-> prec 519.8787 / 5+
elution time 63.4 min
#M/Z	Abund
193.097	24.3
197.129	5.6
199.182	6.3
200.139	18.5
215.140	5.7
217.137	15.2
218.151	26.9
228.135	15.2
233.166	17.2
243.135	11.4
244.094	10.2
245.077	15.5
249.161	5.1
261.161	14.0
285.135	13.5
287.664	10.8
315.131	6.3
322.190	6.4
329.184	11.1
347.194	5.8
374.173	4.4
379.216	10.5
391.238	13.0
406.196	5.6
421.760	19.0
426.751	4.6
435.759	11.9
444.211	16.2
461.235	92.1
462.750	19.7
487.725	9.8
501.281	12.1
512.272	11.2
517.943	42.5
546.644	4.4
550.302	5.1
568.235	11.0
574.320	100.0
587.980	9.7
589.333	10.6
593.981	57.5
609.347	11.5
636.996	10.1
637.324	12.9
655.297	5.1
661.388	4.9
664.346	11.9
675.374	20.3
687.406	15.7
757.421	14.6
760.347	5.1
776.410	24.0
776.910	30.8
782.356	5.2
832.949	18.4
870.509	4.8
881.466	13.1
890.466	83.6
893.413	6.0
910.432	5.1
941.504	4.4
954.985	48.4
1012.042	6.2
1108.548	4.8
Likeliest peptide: RKLETELQTLHSDLDELLNEAK
Reliability: secure
PTMs: none; Elemental formula: C111H187N31O40; Calculated mass: 2594.3552 Da; Mass error: +0.8 ppm; Intensity explained: 72%; Bond coverage: 12 of 21; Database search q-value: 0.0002; Protein: Myosin heavy chain, muscle (PSYICH_LOCUS1747, A0A9P0CBR1); Neutral mass: 2594.357 Da; Residues whose order the peaks leave open: R1-E6, Q8-T9, L10-H11, S12-D13, A21-K22
Ions assigned: 574.32 [y5+]; 461.24 [y4+]; 890.47 [b15++]; 593.98 [b15+++]; 954.99 [b16++]; 517.94 [b13+++]; 776.91 [b13++ iso1]; 218.15 [y2+]; 776.41 [b13++]; 675.37 [b11++]; 200.14 [y2-H2O+]; 832.95 [b14++]; 444.21 [y4-NH3+]; 687.41 [y6+]; 245.08 [internal-DE]; 228.14 [internal-LN]; 757.42 [b6+]; 881.47 [b15-H2O++]; 637.32 [b16+++ iso1]; 435.76 [b7++]; 243.14 [internal-LE]; 329.18 [y3-H2O+]; 287.66 [y5++]; 379.22 [b6++]; 244.09 [internal-NE]; 637.00 [b16+++]; 315.13 [internal-NEA]; 347.19 [y3+]; 215.14 [internal-TL]; 197.13 [internal-TL-H2O]; 550.30 [b9++]; 870.51 [b7+]; 426.75 [b7-H2O++]

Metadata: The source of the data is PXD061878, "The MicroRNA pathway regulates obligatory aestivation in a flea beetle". Derived from Psylliodes chrysocephalus. Sample details: material: whole body, adult females (pool of 4). Peptides were produced with trypsin as the protease. MS/MS on Q Exactive, fragmentation by HCD.